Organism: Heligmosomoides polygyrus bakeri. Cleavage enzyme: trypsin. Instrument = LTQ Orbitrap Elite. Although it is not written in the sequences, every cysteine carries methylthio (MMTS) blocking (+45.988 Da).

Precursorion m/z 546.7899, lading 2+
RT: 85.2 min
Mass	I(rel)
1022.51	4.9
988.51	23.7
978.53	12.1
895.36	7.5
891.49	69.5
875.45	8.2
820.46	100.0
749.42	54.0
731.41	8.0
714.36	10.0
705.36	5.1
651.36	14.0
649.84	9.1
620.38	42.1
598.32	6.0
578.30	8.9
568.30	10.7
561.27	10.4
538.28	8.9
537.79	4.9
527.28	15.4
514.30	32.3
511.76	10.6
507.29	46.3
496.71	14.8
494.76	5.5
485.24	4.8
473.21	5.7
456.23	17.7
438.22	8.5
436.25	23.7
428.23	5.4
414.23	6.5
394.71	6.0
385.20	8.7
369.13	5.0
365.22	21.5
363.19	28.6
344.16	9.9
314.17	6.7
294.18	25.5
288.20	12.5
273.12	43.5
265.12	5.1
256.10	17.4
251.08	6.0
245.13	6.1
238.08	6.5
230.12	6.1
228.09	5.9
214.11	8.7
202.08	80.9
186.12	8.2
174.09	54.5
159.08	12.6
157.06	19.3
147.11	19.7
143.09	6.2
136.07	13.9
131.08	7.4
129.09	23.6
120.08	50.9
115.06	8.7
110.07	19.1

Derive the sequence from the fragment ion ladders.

The precursor's neutral mass is 1091.565 Da, given m/z 546.7899 and charge 2+.

Start at 19.018 (water plus a proton) and follow the y series from the C-terminus:
y1 147.11: +128.09 = K
y3 365.22: +218.11 = tentatively A + F, order unknown
y4 436.25: +71.03 = A
y5 507.29: +71.04 = A
y6 620.38: +113.09 = L/I
y7 749.42: +129.04 = E
y8 820.46: +71.04 = A
y9 891.49: +71.03 = A
y10 978.53: +87.04 = S
From the final y ion to the full peptide (MH+): 114.04 = N

For the b series, read from the N-terminus and start from a proton (1.007):
b2 202.08: +201.07 = tentatively N + S, order unknown
b3 273.12: +71.04 = A
b4 344.16: +71.04 = A

That gives NSAAELAA<218.11>K; these steps do not settle the rest. Any L could be I.

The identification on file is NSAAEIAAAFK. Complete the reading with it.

AF weighs 218.106, for the gap of 218.11.
Whole peptide: calculated 1091.561 Da, measured 1091.565.

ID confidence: almost certain
Ion assignments: immonium F at 120.08, y1 at 147.11, a2 at 174.09, b2 at 202.08, a3 at 245.13, b3 at 273.12, internal-AEI at 314.17, b4 at 344.16, y3 at 365.22, y4 at 436.25, y5 at 507.29, precursor-H2O²⁺ at 537.79, precursor-NH3²⁺ at 538.28, y6 at 620.38, y7-H2O at 731.41, y7 at 749.42, y8 at 820.46, y9 at 891.49, y10 at 978.53